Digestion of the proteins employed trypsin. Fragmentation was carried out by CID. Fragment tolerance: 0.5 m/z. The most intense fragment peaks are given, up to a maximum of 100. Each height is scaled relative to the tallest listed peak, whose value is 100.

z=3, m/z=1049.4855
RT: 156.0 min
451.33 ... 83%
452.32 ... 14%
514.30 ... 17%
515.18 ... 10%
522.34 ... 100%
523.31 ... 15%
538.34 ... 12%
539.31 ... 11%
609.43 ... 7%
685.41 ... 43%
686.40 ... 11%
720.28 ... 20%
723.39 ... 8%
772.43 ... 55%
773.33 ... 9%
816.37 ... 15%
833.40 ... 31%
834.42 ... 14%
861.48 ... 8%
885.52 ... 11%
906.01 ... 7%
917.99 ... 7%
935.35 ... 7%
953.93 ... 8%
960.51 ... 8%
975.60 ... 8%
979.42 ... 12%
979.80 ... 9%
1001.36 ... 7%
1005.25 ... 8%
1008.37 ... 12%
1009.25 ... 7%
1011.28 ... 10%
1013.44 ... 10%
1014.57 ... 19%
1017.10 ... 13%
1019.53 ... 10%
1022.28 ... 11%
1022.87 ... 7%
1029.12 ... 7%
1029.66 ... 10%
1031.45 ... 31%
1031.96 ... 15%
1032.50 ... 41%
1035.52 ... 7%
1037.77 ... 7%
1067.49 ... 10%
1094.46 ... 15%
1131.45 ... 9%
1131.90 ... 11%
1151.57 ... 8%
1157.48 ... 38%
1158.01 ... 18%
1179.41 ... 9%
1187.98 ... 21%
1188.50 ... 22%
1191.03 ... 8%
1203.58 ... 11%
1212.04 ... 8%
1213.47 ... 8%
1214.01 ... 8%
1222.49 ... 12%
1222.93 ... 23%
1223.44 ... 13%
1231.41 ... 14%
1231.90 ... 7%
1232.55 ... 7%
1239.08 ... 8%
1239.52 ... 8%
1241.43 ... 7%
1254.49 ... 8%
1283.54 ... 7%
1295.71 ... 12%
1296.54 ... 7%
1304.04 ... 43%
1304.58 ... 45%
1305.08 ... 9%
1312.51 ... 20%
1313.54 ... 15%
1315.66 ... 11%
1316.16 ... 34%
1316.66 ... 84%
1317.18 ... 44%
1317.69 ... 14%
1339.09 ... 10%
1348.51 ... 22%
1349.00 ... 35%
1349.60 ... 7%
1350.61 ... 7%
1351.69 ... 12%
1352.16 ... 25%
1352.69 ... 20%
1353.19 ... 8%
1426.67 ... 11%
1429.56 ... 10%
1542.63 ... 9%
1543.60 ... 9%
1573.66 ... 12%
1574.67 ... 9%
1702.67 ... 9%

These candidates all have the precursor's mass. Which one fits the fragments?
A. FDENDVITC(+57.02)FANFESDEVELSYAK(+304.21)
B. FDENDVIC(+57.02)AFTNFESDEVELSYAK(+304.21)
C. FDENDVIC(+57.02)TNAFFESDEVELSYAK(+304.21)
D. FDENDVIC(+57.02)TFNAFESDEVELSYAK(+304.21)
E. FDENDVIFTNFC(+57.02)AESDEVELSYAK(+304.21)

Which one? A, FDENDVITC(+57.02)FANFESDEVELSYAK(+304.21). How many b and y ions does each candidate match? 18 for A, 15 for B, 14 for C, 16 for D and 12 for E.

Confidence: 0.99
What each peak is: y1 = 451.33 | y1 13C = 452.32 | y2 = 522.34 | y2 13C = 523.31 | y3 = 685.41 | y3 13C = 686.40 | b6 = 720.28 | y4 = 772.43 | y4 13C = 773.33 | b7-NH3 = 816.37 | b7 = 833.40 | b7 13C = 834.42 | y5 = 885.52 | y13++ = 917.99 | y14++ = 953.93 | b17-H2O++ = 1008.37 | y6 = 1014.57 | b9 = 1094.46 | b19++ = 1131.45 | y17++ = 1157.48 | b20++ = 1188.50 | a10 = 1213.47 | y18++ = 1214.01 | b21-H2O++ = 1222.49 | b10 = 1241.43 | b22-H2O++ = 1304.04 | b11 = 1312.51 | b11 13C = 1313.54 | b23++ = 1349.00 | b12 or y10-H2O = 1426.67 | b13 = 1573.66 | b13 13C = 1574.67 | b14 = 1702.67